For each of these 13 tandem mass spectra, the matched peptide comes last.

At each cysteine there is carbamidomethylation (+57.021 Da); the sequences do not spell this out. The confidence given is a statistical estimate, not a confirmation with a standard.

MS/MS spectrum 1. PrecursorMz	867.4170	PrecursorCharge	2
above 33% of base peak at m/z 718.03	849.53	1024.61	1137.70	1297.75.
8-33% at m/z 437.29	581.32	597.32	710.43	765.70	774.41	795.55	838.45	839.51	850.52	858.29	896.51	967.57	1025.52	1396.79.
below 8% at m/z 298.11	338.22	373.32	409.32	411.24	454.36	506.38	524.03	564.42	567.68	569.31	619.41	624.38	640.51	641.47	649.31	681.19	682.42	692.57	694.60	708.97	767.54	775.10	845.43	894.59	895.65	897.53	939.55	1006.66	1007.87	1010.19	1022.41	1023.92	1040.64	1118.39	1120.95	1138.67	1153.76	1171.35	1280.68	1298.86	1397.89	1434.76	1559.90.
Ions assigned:
* 338.22 = y2 +YR
* 581.32 = y4 +NE
* 795.55 = y6 +TL
* 896.51 = y7 +T
* 967.57 = y8 +A
* 1024.61 = y9 +G
* 1137.70 = y10 +I
* 1297.75 = y11 +C
* 649.31 = y11++
* 1434.76 = y12 +H
* 718.03 = y12++
* 774.41 = y13++ +L
* 437.29 = b4
* 597.32 = b5 +C
* 710.43 = b6 +I
* 767.54 = b7 +G
* 838.45 = b8 +A
* 939.55 = b9 +T
* 1040.64 = b10 +T
* 1153.76 = b11 +L
* 1396.79 = b13 +NE
* 1559.90 = b14 +Y
* 564.42 = y4-NH3
* 1006.66 = y9-H2O
* 1280.68 = y11-NH3
* 765.70 = y13-H2O++
* 409.32 = a4
* 569.31 = a5
* 682.42 = a6
* 858.29 = parent-H2O++
* 897.53 = y7 13C
* 1025.52 = y9 13C
* 1138.67 = y10 13C
* 1298.86 = y11 13C
* 1397.89 = b13 13C
Proposed peptides:
#1 GELHCIGATTLNEYR (prob. 99%)

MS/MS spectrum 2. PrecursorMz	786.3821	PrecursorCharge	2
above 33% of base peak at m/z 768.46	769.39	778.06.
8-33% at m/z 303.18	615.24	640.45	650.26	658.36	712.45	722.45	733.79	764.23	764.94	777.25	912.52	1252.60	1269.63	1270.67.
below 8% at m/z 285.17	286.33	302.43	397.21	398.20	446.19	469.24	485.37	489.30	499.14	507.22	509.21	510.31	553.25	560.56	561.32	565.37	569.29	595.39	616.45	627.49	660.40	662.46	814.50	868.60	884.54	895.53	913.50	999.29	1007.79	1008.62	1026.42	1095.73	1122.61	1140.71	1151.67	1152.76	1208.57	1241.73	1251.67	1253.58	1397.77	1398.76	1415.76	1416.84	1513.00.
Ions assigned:
* 660.40 = y5
* 1151.67 = y10
* 1415.76 = y12 +YT
* 565.37 = b5
* 712.45 = b6 +F
* 912.52 = b8 +TV
* 1140.71 = b10 +NN
* 1269.63 = b11 +E
* 285.17 = y2-H2O
* 895.53 = b8-NH3
* 1008.62 = b9-H2O
* 1122.61 = b10-H2O
* 1251.67 = b11-H2O
* 884.54 = a8
* 1241.73 = a11
* 303.18 = b2-NH3 or y2
* 1252.60 = y11 or b11-NH3
* 777.25 = parent-H2O++
* 913.50 = b8 13C
* 1152.76 = y10 13C
* 1270.67 = b11 13C
* 1416.84 = y12 13C
Proposed peptides:
#1 RYTGSFTVNNEQR (prob. 99%)

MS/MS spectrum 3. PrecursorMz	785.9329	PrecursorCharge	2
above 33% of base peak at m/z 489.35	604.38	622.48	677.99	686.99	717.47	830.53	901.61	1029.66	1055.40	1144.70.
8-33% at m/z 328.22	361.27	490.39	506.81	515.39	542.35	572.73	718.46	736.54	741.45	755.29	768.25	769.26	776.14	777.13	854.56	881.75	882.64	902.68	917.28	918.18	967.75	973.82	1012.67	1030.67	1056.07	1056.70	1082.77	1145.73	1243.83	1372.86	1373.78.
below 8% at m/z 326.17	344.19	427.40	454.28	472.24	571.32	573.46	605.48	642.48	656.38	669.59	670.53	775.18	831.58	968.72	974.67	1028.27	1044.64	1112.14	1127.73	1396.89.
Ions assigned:
* 361.27 = y2 +WR
* 489.35 = y3 +K
* 604.38 = y4 +D
* 717.47 = y5 +L
* 830.53 = y6 +L
* 901.61 = y7 +A
* 1029.66 = y8 +Q
* 515.39 = y8++
* 1144.70 = y9 +D
* 1243.83 = y10 +V
* 622.48 = y10++
* 1372.86 = y11 +E
* 686.99 = y11++
* 736.54 = y12++ +V
* 328.22 = b3 +VVE
* 427.40 = b4 +V
* 542.35 = b5 +D
* 670.53 = b6 +Q
* 741.45 = b7 +A
* 854.56 = b8 +L
* 967.75 = b9 +L
* 1082.77 = b10 +D
* 1396.89 = b12 +KW
* 344.19 = y2-NH3
* 1012.67 = y8-NH3
* 1127.73 = y9-NH3
* 677.99 = y11-H2O++
* 642.48 = a6
* 777.13 = parent-H2O++
* 490.39 = y3 13C
* 605.48 = y4 13C
* 718.46 = y5 13C
* 831.58 = y6 13C
* 902.68 = y7 13C
* 968.72 = b9 13C
* 1030.67 = y8 13C
* 1145.73 = y9 13C
* 1373.78 = y11 13C
Proposed peptides:
#1 VVEVDQALLDKWR (prob. 99%)

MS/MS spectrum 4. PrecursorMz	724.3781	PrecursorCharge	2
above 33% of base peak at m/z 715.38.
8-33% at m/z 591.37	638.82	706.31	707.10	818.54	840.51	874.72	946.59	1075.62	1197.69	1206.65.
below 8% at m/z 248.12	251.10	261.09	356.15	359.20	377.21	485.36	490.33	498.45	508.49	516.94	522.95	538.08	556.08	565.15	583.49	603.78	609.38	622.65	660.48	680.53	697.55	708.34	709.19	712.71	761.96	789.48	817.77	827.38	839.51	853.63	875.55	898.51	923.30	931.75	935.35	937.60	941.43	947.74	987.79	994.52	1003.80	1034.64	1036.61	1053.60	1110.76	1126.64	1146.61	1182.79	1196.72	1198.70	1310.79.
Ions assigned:
* 248.12 = y2 +TK
* 377.21 = y3 +E
* 490.33 = y4 +I
* 591.37 = y5 +T
* 818.54 = y7 +NL
* 946.59 = y8 +Q
* 1075.62 = y9 +E
* 1206.65 = y10 +M
* 660.48 = y11++ +L
* 359.20 = y3-H2O
* 356.15 = b3-NH3
* 485.36 = b4-NH3
* 839.51 = b7-H2O
* 840.51 = b7-NH3
* 941.43 = b8-NH3
* 1053.60 = b9-H2O
* 715.38 = parent-H2O++
* 947.74 = y8 13C
Proposed peptides:
#1 QLMEQNLTIETK (prob. 99%)

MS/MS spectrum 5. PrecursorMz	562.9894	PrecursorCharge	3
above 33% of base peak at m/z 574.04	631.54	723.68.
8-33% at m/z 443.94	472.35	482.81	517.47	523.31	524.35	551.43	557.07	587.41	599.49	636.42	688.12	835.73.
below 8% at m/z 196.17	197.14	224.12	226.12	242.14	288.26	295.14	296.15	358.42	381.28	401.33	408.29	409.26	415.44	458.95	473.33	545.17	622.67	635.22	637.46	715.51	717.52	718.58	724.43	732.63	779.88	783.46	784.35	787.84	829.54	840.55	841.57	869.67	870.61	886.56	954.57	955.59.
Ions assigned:
* 472.35 = y4
* 587.41 = y5 +D
* 715.51 = y6 +K
* 829.54 = y7 +N
* 886.56 = y8 +G
* 443.94 = y8++
* 517.47 = y9++ +F
* 574.04 = y10++ +L
* 631.54 = y11++ +D
* 688.12 = y12++ +I
* 723.68 = y13++ +A
* 482.81 = y13+++
* 242.14 = b2 +QL
* 224.12 = b2-H2O
* 408.29 = b4-H2O
* 409.26 = b4-NH3
* 523.31 = b5-H2O
* 636.42 = b6-H2O
* 783.46 = b7-H2O
* 840.55 = b8-H2O
* 954.57 = b9-H2O
* 599.49 = b11-H2O++
* 557.07 = parent-H2O+++
* 473.33 = y4 13C
* 955.59 = b9-H2O 13C
Proposed peptides:
#1 QLAIDLFGNKDALIR (prob. 99%)

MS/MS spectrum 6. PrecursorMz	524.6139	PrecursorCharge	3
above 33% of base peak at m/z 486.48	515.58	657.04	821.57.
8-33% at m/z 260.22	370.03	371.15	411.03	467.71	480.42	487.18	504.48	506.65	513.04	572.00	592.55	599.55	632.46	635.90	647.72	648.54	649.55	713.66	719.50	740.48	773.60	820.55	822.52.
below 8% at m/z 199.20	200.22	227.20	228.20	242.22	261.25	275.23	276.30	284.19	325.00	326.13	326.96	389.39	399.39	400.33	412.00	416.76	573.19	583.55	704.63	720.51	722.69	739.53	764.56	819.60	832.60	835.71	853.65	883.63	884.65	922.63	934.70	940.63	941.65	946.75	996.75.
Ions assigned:
* 260.22 = y2 +IK
* 389.39 = y3 +E
* 504.48 = y4 +D
* 632.46 = y5 +K
* 719.50 = y6 +S
* 832.60 = y7 +L
* 416.76 = y7++
* 946.75 = y8 +N
* 572.00 = y10++ +PV
* 635.90 = y11++ +K
* 467.71 = y12+++ +E
* 486.48 = y13+++ +G
* 740.48 = b7
* 853.65 = b8 +L
* 940.63 = b9 +S
* 592.55 = b11++ +KD
* 657.04 = b12++ +E
* 713.66 = b13++ +I
* 284.19 = b3-H2O
* 720.51 = y6 13C
* 941.65 = b9 13C
Proposed peptides:
#1 DGEKPVNLSKDEIK (prob. 99%)

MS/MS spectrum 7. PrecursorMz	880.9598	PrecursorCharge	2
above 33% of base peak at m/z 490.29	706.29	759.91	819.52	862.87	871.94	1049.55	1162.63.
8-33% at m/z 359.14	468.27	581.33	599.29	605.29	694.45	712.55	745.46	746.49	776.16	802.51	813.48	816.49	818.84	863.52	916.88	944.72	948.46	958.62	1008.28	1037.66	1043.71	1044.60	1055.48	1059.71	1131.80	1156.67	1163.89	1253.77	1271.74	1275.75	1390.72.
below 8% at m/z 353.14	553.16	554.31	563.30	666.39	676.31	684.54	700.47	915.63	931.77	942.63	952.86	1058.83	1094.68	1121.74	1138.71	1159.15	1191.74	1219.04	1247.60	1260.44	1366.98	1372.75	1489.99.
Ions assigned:
* 359.14 = y3 +SPR
* 490.29 = y4 +M
* 605.29 = y5 +D
* 706.29 = y6 +T
* 819.52 = y7 +I
* 948.46 = y8 +E
* 1049.55 = y9 +T
* 1162.63 = y10 +L
* 1275.75 = y11 +L
* 1390.72 = y12 +D
* 759.91 = y13++ +K
* 816.49 = y14++ +L
* 599.29 = b5
* 712.55 = b6 +L
* 813.48 = b7 +T
* 942.63 = b8 +E
* 1156.67 = b10 +IT
* 1271.74 = b11 +D
* 745.46 = b13++ +MS
* 802.51 = y7-NH3
* 1372.75 = y12-H2O
* 353.14 = b3-H2O
* 468.27 = b4-H2O
* 581.33 = b5-H2O
* 694.45 = b6-H2O
* 1037.66 = b9-H2O
* 1138.71 = b10-H2O
* 1253.77 = b11-H2O
* 684.54 = a6
* 871.94 = parent-H2O++
Proposed peptides:
#1 ELKDLLTEITDMSPR (prob. 99%)

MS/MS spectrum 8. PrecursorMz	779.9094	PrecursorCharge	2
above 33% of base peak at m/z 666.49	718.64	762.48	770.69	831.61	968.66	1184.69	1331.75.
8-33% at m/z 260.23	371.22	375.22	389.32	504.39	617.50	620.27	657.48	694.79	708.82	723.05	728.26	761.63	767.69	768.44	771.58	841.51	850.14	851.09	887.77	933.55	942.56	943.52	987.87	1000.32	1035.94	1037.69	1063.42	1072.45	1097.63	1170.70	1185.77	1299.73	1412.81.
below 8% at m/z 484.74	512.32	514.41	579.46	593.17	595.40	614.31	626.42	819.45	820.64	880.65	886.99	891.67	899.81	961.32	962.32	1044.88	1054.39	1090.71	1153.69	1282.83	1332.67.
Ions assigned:
* 260.23 = y2 +IK
* 389.32 = y3 +E
* 504.39 = y4 +D
* 617.50 = y5 +I
* 718.64 = y6 +T
* 831.61 = y7 +L
* 968.66 = y8 +H
* 484.74 = y8++
* 1097.63 = y9 +E
* 1184.69 = y10 +S
* 593.17 = y10++
* 1331.75 = y11 +F
* 666.49 = y11++
* 723.05 = y12++ +I
* 375.22 = b3 +NIF
* 841.51 = b7
* 942.56 = b8 +T
* 1170.70 = b10 +ID
* 1299.73 = b11 +E
* 1412.81 = b12 +I
* 657.48 = y11-H2O++
* 1037.69 = b9-H2O
* 1153.69 = b10-NH3
* 1282.83 = b11-NH3
* 770.69 = parent-H2O++
* 943.52 = b8 13C
* 1185.77 = y10 13C
* 1332.67 = y11 13C
Proposed peptides:
#1 NIFSEHLTIDEIK (prob. 99%)

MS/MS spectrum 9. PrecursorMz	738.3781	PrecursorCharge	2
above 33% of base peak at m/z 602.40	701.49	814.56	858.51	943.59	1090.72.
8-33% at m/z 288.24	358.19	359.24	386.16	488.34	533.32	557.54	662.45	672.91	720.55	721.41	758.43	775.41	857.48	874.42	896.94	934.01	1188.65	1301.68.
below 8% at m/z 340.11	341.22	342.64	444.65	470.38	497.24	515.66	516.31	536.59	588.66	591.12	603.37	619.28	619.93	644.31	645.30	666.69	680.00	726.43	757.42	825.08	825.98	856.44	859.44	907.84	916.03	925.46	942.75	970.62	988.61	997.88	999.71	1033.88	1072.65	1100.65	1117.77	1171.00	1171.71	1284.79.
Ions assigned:
* 288.24 = y2 +IR
* 359.24 = y3 +A
* 488.34 = y4 +E
* 602.40 = y5 +N
* 701.49 = y6 +V
* 814.56 = y7 +I
* 943.59 = y8 +E
* 1090.72 = y9 +F
* 386.16 = b4
* 533.32 = b5 +F
* 662.45 = b6 +E
* 775.41 = b7 +I
* 874.42 = b8 +V
* 988.61 = b9 +N
* 1188.65 = b11 +EA
* 1301.68 = b12 +I
* 470.38 = y4-H2O
* 1072.65 = y9-H2O
* 516.31 = b5-NH3
* 644.31 = b6-H2O
* 645.30 = b6-NH3
* 757.42 = b7-H2O
* 758.43 = b7-NH3
* 856.44 = b8-H2O
* 857.48 = b8-NH3
* 970.62 = b9-H2O
* 1100.65 = b10-NH3
* 1284.79 = b12-NH3
* 358.19 = a4
* 603.37 = y5 13C
Proposed peptides:
#1 GDNVFEIVNEAIR (prob. 99%)

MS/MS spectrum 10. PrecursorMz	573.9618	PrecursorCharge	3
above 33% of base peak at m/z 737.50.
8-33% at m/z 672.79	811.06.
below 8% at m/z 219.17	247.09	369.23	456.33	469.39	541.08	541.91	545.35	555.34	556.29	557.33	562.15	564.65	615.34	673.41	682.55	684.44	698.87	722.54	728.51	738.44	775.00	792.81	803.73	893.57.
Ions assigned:
* 682.55 = y6
* 615.34 = y11++
* 672.79 = y12++ +D
* 737.50 = y13++ +E
* 811.06 = y14++ +F
* 541.08 = y14+++
* 247.09 = b2 +VF
* 728.51 = y13-H2O++
* 219.17 = a2
Proposed peptides:
#1 VFEDFATLDLISHGR (prob. 99%)

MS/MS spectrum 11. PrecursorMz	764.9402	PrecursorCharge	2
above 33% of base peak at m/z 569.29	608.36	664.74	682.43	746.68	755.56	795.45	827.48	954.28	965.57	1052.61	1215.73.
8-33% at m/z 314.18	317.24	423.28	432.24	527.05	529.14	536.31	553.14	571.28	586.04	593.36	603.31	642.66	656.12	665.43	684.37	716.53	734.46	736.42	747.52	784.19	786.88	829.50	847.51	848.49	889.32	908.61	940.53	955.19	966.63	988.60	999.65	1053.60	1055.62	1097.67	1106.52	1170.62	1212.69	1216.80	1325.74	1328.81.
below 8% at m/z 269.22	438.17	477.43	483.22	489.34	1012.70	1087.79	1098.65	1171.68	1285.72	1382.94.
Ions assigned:
* 317.24 = y3 +IGK
* 432.24 = y4 +D
* 569.29 = y5 +H
* 682.43 = y6 +L
* 795.45 = y7 +I
* 908.61 = y8 +I
* 965.57 = y9 +G
* 483.22 = y9++
* 1052.61 = y10 +S
* 527.05 = y10++
* 1215.73 = y11 +Y
* 608.36 = y11++
* 1328.81 = y12 +L
* 664.74 = y12++
* 314.18 = b3 +SLL
* 477.43 = b4 +Y
* 734.46 = b7 +SGI
* 847.51 = b8 +I
* 1097.67 = b10 +LH
* 1212.69 = b11 +D
* 1325.74 = b12 +I
* 1382.94 = b13 +G
* 603.31 = b6-H2O
* 829.50 = b8-H2O
* 536.31 = a5
* 593.36 = a6
* 755.56 = parent-H2O++
* 966.63 = y9 13C
* 1053.60 = y10 13C
* 1098.65 = b10 13C
* 1216.80 = y11 13C
Proposed peptides:
#1 SLLYSGIILHDIGK (prob. 99%)

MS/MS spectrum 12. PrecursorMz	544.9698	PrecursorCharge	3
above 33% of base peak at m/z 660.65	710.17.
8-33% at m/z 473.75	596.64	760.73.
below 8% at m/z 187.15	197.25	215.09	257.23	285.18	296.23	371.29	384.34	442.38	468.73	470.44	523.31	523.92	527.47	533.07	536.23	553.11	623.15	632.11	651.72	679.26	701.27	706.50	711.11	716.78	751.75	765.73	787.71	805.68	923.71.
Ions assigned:
* 468.73 = y8++
* 553.11 = y10++ +PA
* 596.64 = y11++ +S
* 632.11 = y12++ +A
* 660.65 = y13++ +G
* 710.17 = y14++ +V
* 473.75 = y14+++
* 760.73 = y15++ +T
* 215.09 = b2 +IT
* 296.23 = b3-H2O
Proposed peptides:
#1 ITVGASPAPHAEILEK (prob. 99%)

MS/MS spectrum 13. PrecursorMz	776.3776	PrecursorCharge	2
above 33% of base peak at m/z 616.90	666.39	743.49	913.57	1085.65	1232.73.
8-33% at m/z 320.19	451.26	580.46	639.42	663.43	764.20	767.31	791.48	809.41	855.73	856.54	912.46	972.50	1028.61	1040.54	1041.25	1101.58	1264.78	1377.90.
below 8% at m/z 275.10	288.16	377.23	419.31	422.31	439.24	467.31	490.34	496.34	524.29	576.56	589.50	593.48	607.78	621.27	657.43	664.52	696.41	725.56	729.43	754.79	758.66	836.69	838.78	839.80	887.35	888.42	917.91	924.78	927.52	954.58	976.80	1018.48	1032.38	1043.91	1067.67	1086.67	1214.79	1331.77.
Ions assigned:
* 288.16 = y2 +IR
* 451.26 = y3 +Y
* 580.46 = y4 +E
* 743.49 = y5 +Y
* 856.54 = y6 +I
* 913.57 = y7 +G
* 1028.61 = y8 +D
* 1085.65 = y9 +G
* 1232.73 = y10 +F
* 616.90 = y10++
* 1331.77 = y11 +V
* 666.39 = y11++
* 320.19 = b3 +GYV
* 467.31 = b4 +F
* 524.29 = b5 +G
* 639.42 = b6 +D
* 696.41 = b7 +G
* 809.41 = b8 +I
* 972.50 = b9 +Y
* 1101.58 = b10 +E
* 1264.78 = b11 +Y
* 1377.90 = b12 +I
* 725.56 = y5-H2O
* 1067.67 = y9-H2O
* 1214.79 = y10-H2O
* 621.27 = b6-H2O
* 791.48 = b8-H2O
* 954.58 = b9-H2O
* 439.24 = a4
* 496.34 = a5
* 767.31 = parent-H2O++
* 1086.67 = y9 13C
Proposed peptides:
#1 GYVFGDGIYEYIR (prob. 99%)

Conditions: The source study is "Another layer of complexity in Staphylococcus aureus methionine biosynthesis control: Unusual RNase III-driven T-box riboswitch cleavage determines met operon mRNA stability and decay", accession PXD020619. Source organism: Staphylococcus aureus subsp. aureus str. Newman. Protease: trypsin. Fragments were measured at unit resolution, so match them within 0.5 m/z.